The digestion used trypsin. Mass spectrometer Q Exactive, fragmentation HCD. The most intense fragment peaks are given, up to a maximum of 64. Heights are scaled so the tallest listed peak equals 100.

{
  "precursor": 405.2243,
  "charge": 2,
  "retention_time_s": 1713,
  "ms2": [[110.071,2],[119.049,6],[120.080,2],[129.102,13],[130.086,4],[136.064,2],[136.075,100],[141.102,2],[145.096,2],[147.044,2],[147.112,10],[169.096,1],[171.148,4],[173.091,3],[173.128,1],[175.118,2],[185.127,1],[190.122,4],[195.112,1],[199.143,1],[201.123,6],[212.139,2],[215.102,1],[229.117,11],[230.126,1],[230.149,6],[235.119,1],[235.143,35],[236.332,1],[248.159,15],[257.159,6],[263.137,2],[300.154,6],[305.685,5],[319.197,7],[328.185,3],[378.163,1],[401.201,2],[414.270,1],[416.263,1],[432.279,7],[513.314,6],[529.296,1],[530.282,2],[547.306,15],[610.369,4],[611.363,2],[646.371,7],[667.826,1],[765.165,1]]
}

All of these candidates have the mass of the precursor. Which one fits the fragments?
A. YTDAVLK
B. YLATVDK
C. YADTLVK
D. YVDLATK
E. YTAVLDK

D

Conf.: 99%
Ions assigned:
m/z 136.08: Imm-Y
m/z 235.14: a2+
m/z 248.16: y2+
m/z 547.31: y5+
m/z 129.10: y1-H2O+
m/z 229.12: int DL
m/z 147.11: y1+
m/z 319.20: y3+
m/z 646.37: y6+
m/z 432.28: y4+
m/z 201.12: int DL-CO
m/z 300.15: int DLA
m/z 230.15: y2-H2O+
m/z 130.09: y1-NH3+
m/z 173.09: int AT
m/z 328.19: int VDL
m/z 401.20: int DLAT
m/z 263.14: b2+
m/z 145.10: int AT-CO
m/z 530.28: y5-NH3+
m/z 378.16: b3+
m/z 414.27: y4-H2O+
m/z 185.13: int LA
m/z 529.30: y5-H2O+
m/z 215.10: int VD